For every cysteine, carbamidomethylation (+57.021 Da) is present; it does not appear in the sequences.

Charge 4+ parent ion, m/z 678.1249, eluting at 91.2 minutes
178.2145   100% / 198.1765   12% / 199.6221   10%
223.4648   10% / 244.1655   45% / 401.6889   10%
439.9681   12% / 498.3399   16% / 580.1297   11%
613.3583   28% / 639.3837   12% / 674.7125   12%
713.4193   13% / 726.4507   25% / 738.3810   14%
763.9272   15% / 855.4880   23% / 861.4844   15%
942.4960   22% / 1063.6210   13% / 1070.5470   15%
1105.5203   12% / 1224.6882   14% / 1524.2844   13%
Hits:
* TRLEILEK[GG]GLATSLQNDLQEVPK - 0.90
Elemental formula: C117H201N33O40; Explained intensity: 39%; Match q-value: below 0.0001; Protein match: Spartin (SPART, Q8N0X7); Residues: 90-112; Protein's organism: Homo sapiens; Measured neutral mass: 2708.470 Da; Stretches of unproven order: T1-I5, K8-S13, N16-D17, L18-V21, P22-K23
Explained peaks: 244.1655 [y2]; 613.3583 [b5]; 713.4193 [y6]; 726.4507 [b6]; 763.9272 [b13(2+)]; 855.4880 [b7]; 942.4960 [y8]; 1070.5470 [y9]

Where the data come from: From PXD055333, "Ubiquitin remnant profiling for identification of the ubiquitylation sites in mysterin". The biological source of the sample is Homo sapiens. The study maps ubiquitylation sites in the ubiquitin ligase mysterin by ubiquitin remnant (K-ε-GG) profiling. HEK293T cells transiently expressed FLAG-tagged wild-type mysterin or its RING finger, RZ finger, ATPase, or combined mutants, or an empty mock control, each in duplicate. The peptides come from proteins digested with trypsin. Fragmentation: HCD; instrument: Orbitrap Fusion Lumos.